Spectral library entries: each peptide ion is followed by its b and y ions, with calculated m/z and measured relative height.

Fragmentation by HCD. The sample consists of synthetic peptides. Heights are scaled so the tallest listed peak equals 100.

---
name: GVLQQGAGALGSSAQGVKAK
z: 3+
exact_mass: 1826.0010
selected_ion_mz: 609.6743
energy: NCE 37
masses: [147.113, 157.097, 218.150, 270.181, 315.700, 346.245, 351.219, 394.735, 398.240, 438.251, 445.313, 466.762, 502.335, 523.304, 526.298, 558.822, 622.852, 630.393, 651.362, 701.430, 711.378, 715.392, 779.421, 782.416, 788.462, 835.963, 875.495, 932.516, 1045.600, 1116.637, 1173.659, 1244.696, 1301.717, 1429.776]
heights: [9, 26, 19, 18, 2, 35, 3, 4, 4, 5, 6, 11, 36, 15, 3, 5, 5, 18, 17, 17, 4, 9, 1, 4, 24, 1, 23, 100, 36, 7, 16, 4, 10, 1]
assignment: ["y1", "b2", "y2", "b3", "y6(2+)", "y3", "y7(2+)", "y8(2+)", "b4", "y9(2+)", "y4", "y10(2+)", "y5", "y11(2+)", "b5", "y12(2+)", "y14(2+)", "y6", "y15(2+)", "y7", "b8", "y16(2+)", "y17(2+)", "b9", "y8", "y18(2+)", "y9", "y10", "y11", "y12", "y13", "y14", "y15", "y16"]

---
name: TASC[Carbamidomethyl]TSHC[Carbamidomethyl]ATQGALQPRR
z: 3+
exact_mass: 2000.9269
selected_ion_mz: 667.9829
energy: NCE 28
masses: [173.092, 629.328, 697.857, 741.373, 791.897, 871.912, 915.428]
heights: [25, 17, 25, 33, 33, 33, 100]
assignment: ["b2", "y11(2+)", "y12(2+)", "y13(2+)", "y14(2+)", "y15(2+)", "y16(2+)"]

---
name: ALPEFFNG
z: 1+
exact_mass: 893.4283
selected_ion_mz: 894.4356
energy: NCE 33
masses: [185.128, 190.082, 282.181, 337.151, 411.224, 484.219, 558.292, 705.361, 710.314, 823.398]
heights: [6, 30, 5, 14, 16, 20, 16, 8, 100, 4]
assignment: ["b2", "y2", "b3", "y3", "b4", "y4", "b5", "b6", "y6", "y7"]

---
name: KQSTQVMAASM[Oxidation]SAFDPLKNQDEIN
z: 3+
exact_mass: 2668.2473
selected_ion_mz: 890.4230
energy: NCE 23
masses: [133.061, 246.145, 375.187, 437.726, 535.777, 590.278, 633.794, 669.313, 672.367, 742.847, 800.361, 860.411, 874.445, 905.429, 945.482, 969.477, 1026.498, 1032.514, 1070.548, 1090.527, 1148.041, 1179.550, 1185.575, 1212.562, 1269.104, 1332.643]
heights: [52, 48, 5, 5, 14, 5, 10, 14, 19, 14, 38, 10, 19, 10, 19, 19, 14, 10, 24, 19, 24, 10, 14, 100, 19, 5]
assignment: ["y1", "y2", "y3", "b8(2+)", "y9(2+)", "b11(2+)", "b12(2+)", "b13(2+)", "b6", "b14(2+)", "b15(2+)", "y7", "b8", "b17(2+)", "b9", "b18(2+)", "b19(2+)", "b10", "y9", "b20(2+)", "b21(2+)", "b11", "y10", "b22(2+)", "b23(2+)", "y11"]

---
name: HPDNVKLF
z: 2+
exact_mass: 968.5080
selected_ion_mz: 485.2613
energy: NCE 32
masses: [166.086, 235.119, 279.170, 346.180, 350.146, 402.722, 407.265, 416.732, 464.189, 563.257, 620.377, 691.352, 735.404, 832.456]
heights: [43, 92, 58, 6, 7, 48, 23, 22, 28, 100, 7, 44, 7, 30]
assignment: ["y1", "b2", "y2", "b6(2+)", "b3", "b7(2+)", "y3", "y7(2+)", "b4", "b5", "y5", "b6", "y6", "y7"]

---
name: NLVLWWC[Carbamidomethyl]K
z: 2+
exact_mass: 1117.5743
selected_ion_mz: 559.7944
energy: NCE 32
masses: [147.113, 228.134, 307.143, 327.203, 396.697, 440.287, 493.223, 679.302, 792.386, 891.455, 1004.539]
heights: [6, 68, 59, 57, 2, 4, 67, 66, 100, 98, 2]
assignment: ["y1", "b2", "y2", "b3", "y5(2+)", "b4", "y3", "y4", "y5", "y6", "y7"]

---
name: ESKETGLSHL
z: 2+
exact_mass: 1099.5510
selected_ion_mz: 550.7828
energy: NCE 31
masses: [269.161, 356.193, 442.745, 474.219, 485.235, 486.261, 526.298, 627.346, 756.389, 832.405, 884.484]
heights: [71, 42, 60, 18, 47, 41, 49, 100, 86, 16, 22]
assignment: ["y2", "y3", "y8(2+)", "b4", "b9(2+)", "y9(2+)", "y5", "y6", "y7", "b8", "y8"]

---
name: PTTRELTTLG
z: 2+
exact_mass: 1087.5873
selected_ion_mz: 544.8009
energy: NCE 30
masses: [189.123, 199.108, 290.171, 349.695, 391.219, 395.227, 400.219, 450.743, 456.257, 507.285, 585.299, 698.383, 789.446, 799.431, 890.494, 900.479, 991.542]
heights: [51, 8, 9, 13, 22, 4, 24, 54, 8, 8, 6, 21, 3, 32, 13, 100, 13]
assignment: ["y2", "b2", "y3", "b6(2+)", "y4", "y7(2+)", "b7(2+)", "b8(2+)", "b4", "b9(2+)", "b5", "b6", "y7", "b7", "y8", "b8", "y9"]

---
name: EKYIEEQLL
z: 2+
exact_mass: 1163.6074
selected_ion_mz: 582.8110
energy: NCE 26
masses: [132.102, 245.186, 258.145, 373.245, 421.208, 460.722, 517.264, 518.290, 534.292, 631.330, 663.335, 792.377, 920.436, 1033.520]
heights: [69, 58, 9, 6, 10, 20, 54, 4, 21, 8, 13, 18, 100, 45]
assignment: ["y1", "y2", "b2", "y3", "b3", "b7(2+)", "b8(2+)", "y8(2+)", "b4", "y5", "b5", "b6", "b7", "b8"]

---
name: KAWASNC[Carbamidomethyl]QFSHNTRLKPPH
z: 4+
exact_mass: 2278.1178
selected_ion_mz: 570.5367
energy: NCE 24
masses: [156.077, 200.139, 350.182, 386.219, 409.684, 445.242, 457.256, 473.714, 481.780, 487.928, 541.272, 544.288, 547.248, 550.310, 579.286, 593.826, 608.297, 631.976, 658.331, 667.360, 694.003, 708.690, 716.315, 717.682, 731.389, 811.404, 818.361, 911.942, 946.420, 947.460]
heights: [20, 9, 9, 7, 16, 7, 9, 13, 7, 7, 24, 7, 7, 22, 4, 69, 16, 27, 20, 82, 71, 11, 4, 100, 22, 9, 7, 4, 9, 11]
assignment: ["y1", "b2", "y3", "b3", "b7(2+)", "y11(3+)", "b4", "b8(2+)", "y8(2+)", "y12(3+)", "y13(3+)", "b5", "b9(2+)", "y9(2+)", "y14(3+)", "y10(2+)", "y15(3+)", "y16(3+)", "b6", "y11(2+)", "y17(3+)", "b18(3+)", "b12(2+)", "y18(3+)", "y12(2+)", "y13(2+)", "b7", "y15(2+)", "b8", "y16(2+)"]

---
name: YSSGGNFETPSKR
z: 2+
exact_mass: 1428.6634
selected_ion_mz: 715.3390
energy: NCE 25
masses: [175.119, 251.103, 390.246, 487.299, 518.265, 546.775, 588.346, 590.291, 633.807, 717.389, 842.332, 864.457, 943.379, 978.500, 1035.522, 1092.543, 1179.575, 1266.607]
heights: [12, 5, 3, 38, 4, 32, 32, 100, 57, 27, 5, 22, 4, 9, 11, 15, 24, 4]
assignment: ["y1", "b2", "y3", "y4", "y9(2+)", "y10(2+)", "y5", "y11(2+)", "y12(2+)", "y6", "b8", "y7", "b9", "y8", "y9", "y10", "y11", "y12"]

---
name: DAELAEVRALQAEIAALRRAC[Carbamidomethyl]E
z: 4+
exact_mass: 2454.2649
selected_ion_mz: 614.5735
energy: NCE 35
masses: [148.060, 187.071, 316.114, 429.198, 500.235, 530.290, 576.649, 594.811, 609.672, 630.330, 652.686, 676.365, 694.359, 714.060, 750.901, 757.074, 780.753, 786.420, 864.470]
heights: [9, 38, 31, 4, 1, 7, 4, 2, 30, 7, 27, 100, 8, 96, 2, 74, 2, 3, 1]
assignment: ["y1", "b2", "b3", "b4", "b5", "y9(2+)", "y15(3+)", "y10(2+)", "y16(3+)", "y11(2+)", "y17(3+)", "y18(3+)", "y12(2+)", "y19(3+)", "y13(2+)", "y20(3+)", "y21(3+)", "y14(2+)", "y15(2+)"]

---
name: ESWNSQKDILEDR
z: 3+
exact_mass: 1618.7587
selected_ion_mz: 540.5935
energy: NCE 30
masses: [175.119, 217.082, 266.640, 290.146, 419.188, 444.743, 488.212, 508.772, 532.273, 552.288, 601.296, 609.310, 645.357, 702.349, 745.865, 760.384, 888.479, 975.417, 1016.537, 1103.569]
heights: [20, 5, 9, 26, 58, 13, 1, 4, 100, 34, 13, 48, 21, 26, 14, 23, 8, 4, 1, 2]
assignment: ["y1", "b2", "y4(2+)", "y2", "y3", "y7(2+)", "b8(2+)", "y8(2+)", "y4", "y9(2+)", "b10(2+)", "y10(2+)", "y5", "y11(2+)", "y12(2+)", "y6", "y7", "b8", "y8", "y9"]

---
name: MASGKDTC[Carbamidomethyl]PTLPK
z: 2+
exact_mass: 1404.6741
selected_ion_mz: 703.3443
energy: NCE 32
masses: [147.113, 203.085, 244.166, 290.117, 357.250, 475.233, 555.350, 558.790, 590.260, 602.306, 637.824, 691.308, 816.428, 851.339, 931.455, 1049.439, 1059.550, 1116.572, 1162.523, 1203.604, 1274.641]
heights: [19, 14, 100, 4, 7, 4, 10, 7, 5, 17, 9, 5, 11, 8, 22, 8, 4, 7, 11, 15, 4]
assignment: ["y1", "b2", "y2", "b3", "y3", "b5", "y5", "y10(2+)", "b6", "y11(2+)", "y12(2+)", "b7", "y7", "b8", "y8", "b10", "y9", "y10", "b11", "y11", "y12"]